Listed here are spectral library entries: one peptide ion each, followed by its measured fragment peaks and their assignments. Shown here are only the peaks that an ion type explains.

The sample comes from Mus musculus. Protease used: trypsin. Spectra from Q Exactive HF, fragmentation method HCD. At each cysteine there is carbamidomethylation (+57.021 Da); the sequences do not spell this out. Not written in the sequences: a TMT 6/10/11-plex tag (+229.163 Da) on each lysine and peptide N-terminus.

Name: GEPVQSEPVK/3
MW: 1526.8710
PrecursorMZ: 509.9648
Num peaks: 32
101.071 24 Imm-Q
102.055 14 Imm-E
169.134 22 PV-CO internal
189.087 3 SE-CO internal
197.128 5 PV internal
198.087 14 QS-H2O internal
199.071 7 SE-H2O internal
216.098 4 QS internal
217.082 4 SE internal
230.170 40 intact tag
286.702 12 y3++
287.192 10 b1+
359.249 2 y1-NH3+
376.276 84 y1+
388.239 17 a2+
398.224 3 b2-H2O+
416.234 95 b2+
475.344 40 y2+
513.287 68 b3+
572.397 100 y3+
584.361 48 a4+
612.355 75 b4+
683.429 5 y4-H2O+
701.440 3 y4+
712.419 6 a5+
740.414 15 b5+
788.473 8 y5+
799.452 4 a6+
809.435 11 b6-H2O+
827.446 5 b6+
928.492 3 a7+
956.486 2 b7+
Reliability: firm, 99%

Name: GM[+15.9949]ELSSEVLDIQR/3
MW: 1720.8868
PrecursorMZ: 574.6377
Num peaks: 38
101.071 9 Imm-Q
102.055 38 Imm-E
158.092 9 y1-NH3+
175.119 50 y1+
183.113 8 LS-H2O internal
189.087 7 SE-CO internal
199.071 11 SE-H2O internal
201.123 16 LS internal
217.082 12 SE internal
229.118 10 EV internal
230.170 34 intact tag
242.150 7 IQ internal
286.151 18 y2-NH3+
287.191 11 b1+
303.177 12 y2+
328.186 7 VLD internal
370.229 12 b2-CH4SO+
416.261 65 y3+
434.227 33 b2+
499.271 47 b3-CH4SO+
514.262 7 y4-NH3+
531.288 48 y4+
535.275 18 a3+
563.269 100 b3+
612.356 15 b4-CH4SO+
644.372 64 y5+
648.360 7 a4+
676.354 26 b4+
699.387 13 b5-CH4SO+
743.441 40 y6+
763.386 15 b5+
832.407 11 b6-H2O+
850.418 7 b6+
872.484 10 y7+
915.461 16 b7-CH4SO+
959.516 14 y8+
979.460 19 b7+
1046.547 16 y9+
Reliability: firm, 99%

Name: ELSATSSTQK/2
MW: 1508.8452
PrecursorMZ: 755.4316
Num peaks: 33
230.170 100 intact tag
331.218 19 a1+
359.213 53 b1+
376.276 27 y1+
444.302 11 a2+
472.297 27 b2+
487.308 3 y2-NH3+
504.335 11 y2+
531.334 4 a3+
541.318 3 b3-H2O+
559.329 26 b3+
602.371 7 a4+
605.382 14 y3+
612.355 4 b4-H2O+
630.366 17 b4+
692.415 10 y4+
703.419 3 a5+
713.404 3 b5-H2O+
731.414 14 b5+
746.423 5 precursor-H2O++
779.445 15 y5+
800.435 3 b6-H2O+
818.446 7 b6+
880.493 17 y6+
887.466 4 b7-H2O+
905.479 10 b7+
951.530 14 y7+
988.514 5 b8-H2O+
1006.525 5 b8+
1038.562 19 y8+
1116.574 3 b9-H2O+
1134.584 4 b9+
1151.652 12 y9+
Reliability: firm, 99%

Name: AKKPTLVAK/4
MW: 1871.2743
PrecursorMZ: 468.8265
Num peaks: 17
230.170 100 intact tag
301.207 8 b1+
339.246 8 b3+++
376.276 40 y1+
405.279 17 b5+++
442.974 20 b6+++
447.313 58 y2+
475.997 10 b7+++
508.365 6 b3++
546.382 32 y3+
548.378 8 b4-NH3++
607.416 8 b5++
659.466 14 y4+
663.958 16 b6++
713.492 9 b7++
760.512 8 y5+
857.565 31 y6+
Reliability: firm, 99%

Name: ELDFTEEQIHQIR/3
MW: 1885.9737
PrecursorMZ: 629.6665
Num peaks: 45
101.071 9 Imm-Q
102.055 28 Imm-E
110.072 29 Imm-H
120.081 43 Imm-F
158.092 5 y1-NH3+
175.119 24 y1+
203.103 3 TE-CO internal
213.087 3 TE-H2O internal
230.170 16 intact tag
231.097 5 TE internal
240.098 4 EQ-H2O internal
241.082 5 EE-H2O internal
251.150 4 IH internal
258.108 3 EQ internal
259.092 3 EE internal
266.125 13 HQ internal
277.164 10 y4++
288.203 11 y2+
331.217 5 a1+
359.212 18 b1+
379.209 9 QIH internal
398.251 3 y3-H2O+
399.235 4 y3-NH3+
416.261 20 y3+
444.302 3 a2+
472.297 14 b2+
536.294 8 y4-NH3+
553.320 42 y4+
587.323 100 b3+
666.404 20 y5+
706.397 7 a4+
734.392 27 b4+
777.436 7 y6-NH3+
794.463 13 y6+
807.444 4 a5+
817.429 16 b5-H2O+
835.439 15 b5+
923.505 10 y7+
936.487 4 a6+
964.482 14 b6+
1052.547 6 y8+
1065.530 3 a7+
1093.525 9 b7+
1153.595 2 y9+
1221.582 4 b8+
Reliability: firm, 99%